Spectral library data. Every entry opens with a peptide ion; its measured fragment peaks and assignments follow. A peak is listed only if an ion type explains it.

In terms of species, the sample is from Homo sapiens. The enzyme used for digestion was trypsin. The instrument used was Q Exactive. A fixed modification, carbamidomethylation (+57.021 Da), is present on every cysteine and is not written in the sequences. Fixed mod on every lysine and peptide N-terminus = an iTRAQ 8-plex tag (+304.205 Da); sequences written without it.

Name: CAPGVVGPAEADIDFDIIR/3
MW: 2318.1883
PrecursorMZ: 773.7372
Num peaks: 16
175.119 999 y1+
226.119 325 int APG
298.139 254 int PAE
401.288 414 y3+
465.240 531 b1+
536.277 807 b2+
663.382 550 y5+
690.351 691 b4+
761.425 428 a5+
778.408 315 y6+
789.421 795 b5+
888.488 376 b6+
891.496 352 y7+
945.510 409 b7+
1006.521 321 y8+
1077.555 367 y9+
ID confidence: high, 99%

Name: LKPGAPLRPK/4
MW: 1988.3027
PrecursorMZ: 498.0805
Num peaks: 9
305.210 621 cleaved tag
390.298 186 a1+
418.293 732 b1+
425.800 582 b2++
451.316 255 y1+
457.808 209 y5++
548.367 501 y2+
570.361 999 y8++
1139.714 360 y8+
ID confidence: high, 99%